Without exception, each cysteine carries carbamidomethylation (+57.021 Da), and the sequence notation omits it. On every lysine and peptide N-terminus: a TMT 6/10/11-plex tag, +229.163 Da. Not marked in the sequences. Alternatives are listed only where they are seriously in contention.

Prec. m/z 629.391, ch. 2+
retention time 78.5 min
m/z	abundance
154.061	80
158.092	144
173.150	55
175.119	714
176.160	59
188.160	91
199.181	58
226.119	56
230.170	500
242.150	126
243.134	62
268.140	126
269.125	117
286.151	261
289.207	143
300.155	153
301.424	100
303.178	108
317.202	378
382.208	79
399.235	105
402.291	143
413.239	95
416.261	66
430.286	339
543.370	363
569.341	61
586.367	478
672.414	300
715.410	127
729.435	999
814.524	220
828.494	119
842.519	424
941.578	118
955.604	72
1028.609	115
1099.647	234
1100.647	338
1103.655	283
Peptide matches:
1) SLLEGLLQR	99%
PTMs: only the fixed ones
Calculated mass: 1256.7655 Da
Matched intensity: 79%
Order not fixed by the main ion series: none
Assignments:
  729.44 b5
  175.12 y1
  230.17 whole tag
  586.37 y5
  842.52 b6
  317.20 b1
  543.37 b3
  430.29 b2
  672.41 b4
  286.15 y2-NH3
  814.52 a6
  300.16 internal-LEG
  158.09 y1-NH3
  402.29 a2
  289.21 a1
  715.41 y6
  242.15 internal-LQ
  828.49 y7
  941.58 y8
  303.18 y2
  399.24 y3-NH3
  413.24 internal-LLEG
  955.60 b7
  416.26 y3
  243.13 internal-LE
  569.34 y5-NH3

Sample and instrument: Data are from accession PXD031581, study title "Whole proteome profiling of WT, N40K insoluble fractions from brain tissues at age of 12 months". Taxonomy: Mus musculus. Sample details: run type: fraction series; material: hippocampus; time: 12 months of age; extract: RIPA-insoluble fraction (8 M urea, 2% SDS); tmt mix: wild type and N40K transgenic; fraction: 36. The proteins underwent trypsin digestion. MS2 spectra: HCD, acquired on Q Exactive HF.